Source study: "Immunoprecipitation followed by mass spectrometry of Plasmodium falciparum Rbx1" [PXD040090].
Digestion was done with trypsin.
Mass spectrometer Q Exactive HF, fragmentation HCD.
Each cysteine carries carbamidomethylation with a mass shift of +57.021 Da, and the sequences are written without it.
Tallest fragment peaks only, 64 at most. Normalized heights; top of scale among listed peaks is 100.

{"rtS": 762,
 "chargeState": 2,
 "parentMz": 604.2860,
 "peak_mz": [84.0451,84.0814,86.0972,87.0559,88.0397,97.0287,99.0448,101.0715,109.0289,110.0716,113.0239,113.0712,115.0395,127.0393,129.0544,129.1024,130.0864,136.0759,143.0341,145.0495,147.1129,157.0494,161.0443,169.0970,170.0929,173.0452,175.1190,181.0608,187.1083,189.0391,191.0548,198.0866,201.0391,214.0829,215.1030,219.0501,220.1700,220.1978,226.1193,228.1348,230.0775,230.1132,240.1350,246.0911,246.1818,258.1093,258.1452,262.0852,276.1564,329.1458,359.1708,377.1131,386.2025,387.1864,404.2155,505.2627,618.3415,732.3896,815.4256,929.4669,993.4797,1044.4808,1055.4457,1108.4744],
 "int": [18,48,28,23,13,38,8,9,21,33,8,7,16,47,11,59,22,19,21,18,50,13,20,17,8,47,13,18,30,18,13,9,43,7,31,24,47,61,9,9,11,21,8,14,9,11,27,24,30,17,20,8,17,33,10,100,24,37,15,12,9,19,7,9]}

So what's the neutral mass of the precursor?
1206.557 Da, calculated as (m/z − 1.00728) × 2.

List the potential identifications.
1. VDNM(+15.99)NITQEK: confident, 99%

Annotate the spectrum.
84.0451 = immonium E-H2O, 84.0814 = immonium K-NH3, 86.0972 = immonium L/I, 87.0559 = immonium N, 88.0397 = immonium D, 101.0715 = immonium Q, 129.1024 = y1-H2O, 130.0864 = y1-NH3, 147.1129 = y1, 187.1083 = a2, 215.1030 = b2, 258.1452 = y2-H2O, 276.1564 = y2, 329.1458 = b3, 377.1131 = int DNM(+15.99), 386.2025 = y3-H2O, 387.1864 = y3-NH3, 404.2155 = y3, 505.2627 = y4, 618.3415 = y5, 732.3896 = y6, 815.4256 = y7-CH4SO, 929.4669 = y8-CH4SO